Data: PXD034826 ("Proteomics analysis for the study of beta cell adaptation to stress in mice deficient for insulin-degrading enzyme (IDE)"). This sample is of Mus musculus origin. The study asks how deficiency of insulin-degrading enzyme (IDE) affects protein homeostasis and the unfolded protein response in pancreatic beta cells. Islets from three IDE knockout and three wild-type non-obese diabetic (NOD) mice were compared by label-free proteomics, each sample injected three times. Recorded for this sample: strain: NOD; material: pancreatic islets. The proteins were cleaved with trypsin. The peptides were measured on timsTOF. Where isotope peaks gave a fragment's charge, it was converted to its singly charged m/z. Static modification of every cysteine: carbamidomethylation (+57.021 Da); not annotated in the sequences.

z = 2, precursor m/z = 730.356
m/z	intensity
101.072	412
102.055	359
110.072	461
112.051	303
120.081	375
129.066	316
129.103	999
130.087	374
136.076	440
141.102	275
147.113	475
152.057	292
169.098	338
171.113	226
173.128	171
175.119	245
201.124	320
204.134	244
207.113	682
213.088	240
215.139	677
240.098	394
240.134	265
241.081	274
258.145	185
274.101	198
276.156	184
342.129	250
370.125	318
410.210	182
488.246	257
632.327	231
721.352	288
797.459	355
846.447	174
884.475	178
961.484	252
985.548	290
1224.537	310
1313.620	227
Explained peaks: 147.113 is y1 +K, 276.156 is y2 +E, 632.327 is y5 +DQL, 961.484 is y8 +DTL, 129.103 is y1-H2O, 130.087 is y1-NH3, 258.145 is y2-H2O, 240.098 is b2-NH3, 101.072 is a1, 721.352 is precursor-H2O^2+, 102.055 is immonium E
Leading candidate: QQNQDTLDQLEK
Estimated confidence: 90%
Mods: none
Chemical formula: C59H98N18O25
Matched intensity: 32%
Bond coverage: 4 of 11
Neutral mass: 1458.697 Da